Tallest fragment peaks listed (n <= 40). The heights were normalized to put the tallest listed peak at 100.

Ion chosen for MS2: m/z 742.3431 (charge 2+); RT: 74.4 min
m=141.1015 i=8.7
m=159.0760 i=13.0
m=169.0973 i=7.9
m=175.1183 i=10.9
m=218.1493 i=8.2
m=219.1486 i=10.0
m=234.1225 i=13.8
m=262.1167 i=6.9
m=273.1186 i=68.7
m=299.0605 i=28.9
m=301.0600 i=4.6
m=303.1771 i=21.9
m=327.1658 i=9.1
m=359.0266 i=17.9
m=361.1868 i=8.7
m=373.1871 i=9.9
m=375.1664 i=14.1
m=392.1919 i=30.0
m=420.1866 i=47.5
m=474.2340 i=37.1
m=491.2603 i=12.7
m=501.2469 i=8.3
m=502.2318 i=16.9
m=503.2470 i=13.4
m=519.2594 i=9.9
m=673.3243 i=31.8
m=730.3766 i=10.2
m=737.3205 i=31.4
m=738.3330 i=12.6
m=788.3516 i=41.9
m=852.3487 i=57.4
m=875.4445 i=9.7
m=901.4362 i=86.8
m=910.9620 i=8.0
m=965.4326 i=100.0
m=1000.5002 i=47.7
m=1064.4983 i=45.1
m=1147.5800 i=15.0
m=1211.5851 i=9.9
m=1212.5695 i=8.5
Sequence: TGNFVIDSM(ox)AEQR
Est. probability: 0.99
Could also be: nothing close
Mods: oxidation on M9
Calculated mass: 1482.6773 Da
Mass error: -3.8 ppm
Backbone bonds with an ion: 8 of 12
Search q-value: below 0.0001
Precursor neutral mass: 1482.672 Da
Residues the ladder does not order: T1-G2, S8-E11
Peak annotations: 159.0760 -> b2; 175.1183 -> y1; 234.1225 -> int NF-28; 262.1167 -> int NF; 273.1186 -> b3; 303.1771 -> y2; 361.1868 -> int NFV; 392.1919 -> a4; 420.1866 -> b4; 491.2603 -> a5; 501.2469 -> b5-18; 502.2318 -> b5-17; 519.2594 -> b5; 673.3243 -> y6-64; 737.3205 -> y6; 788.3516 -> y7-64; 852.3487 -> y7; 901.4362 -> y8-64; 965.4326 -> y8; 1000.5002 -> y9-64; 1064.4983 -> y9

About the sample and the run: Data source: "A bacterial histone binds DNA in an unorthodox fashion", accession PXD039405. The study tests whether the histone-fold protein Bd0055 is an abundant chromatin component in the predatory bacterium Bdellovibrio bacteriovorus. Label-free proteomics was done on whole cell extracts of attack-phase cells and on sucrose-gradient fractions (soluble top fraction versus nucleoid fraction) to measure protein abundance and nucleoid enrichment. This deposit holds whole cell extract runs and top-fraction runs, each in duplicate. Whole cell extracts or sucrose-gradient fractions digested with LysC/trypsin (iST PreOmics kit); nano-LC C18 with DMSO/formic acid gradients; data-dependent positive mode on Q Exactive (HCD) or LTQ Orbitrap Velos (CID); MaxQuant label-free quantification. Proteins were subjected to digestion with trypsin. MS2 fragmentation method: HCD.